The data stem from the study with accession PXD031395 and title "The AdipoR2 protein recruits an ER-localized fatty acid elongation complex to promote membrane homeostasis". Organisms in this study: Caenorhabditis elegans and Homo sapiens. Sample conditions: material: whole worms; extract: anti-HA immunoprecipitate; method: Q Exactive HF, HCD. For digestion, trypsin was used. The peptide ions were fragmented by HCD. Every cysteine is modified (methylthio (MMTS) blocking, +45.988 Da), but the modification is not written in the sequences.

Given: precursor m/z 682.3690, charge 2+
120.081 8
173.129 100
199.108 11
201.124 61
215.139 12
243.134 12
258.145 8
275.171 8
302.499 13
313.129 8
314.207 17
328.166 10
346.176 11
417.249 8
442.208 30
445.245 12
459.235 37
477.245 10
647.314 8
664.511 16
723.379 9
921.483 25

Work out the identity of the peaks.
imm F (120.081) | a(2) (173.129) | internal PT (199.108) | b(2) (201.124) | internal LE-CO (215.139) | internal LE (243.134) | y(2)-NH3 (258.145) | y(2) (275.171) | b(3) (314.207) | internal PTF-H2O (328.166) | internal PTF (346.176) | internal PTFV (445.245) | y(3)-H2O (459.235) | y(3) (477.245) | internal PTFVW(+15.99) (647.314) | y(5) (723.379) | y(7) (921.483)

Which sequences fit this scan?
SILEPTFVW(+15.99)QK (strong)

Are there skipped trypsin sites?
Zero missed sites.

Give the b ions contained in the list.
b2 and b3.

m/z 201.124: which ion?
Peak m/z 201.124 -> b(2): the first 2 residues (SI), charge 1+.

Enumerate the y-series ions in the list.
y2, y3, y5 and y7.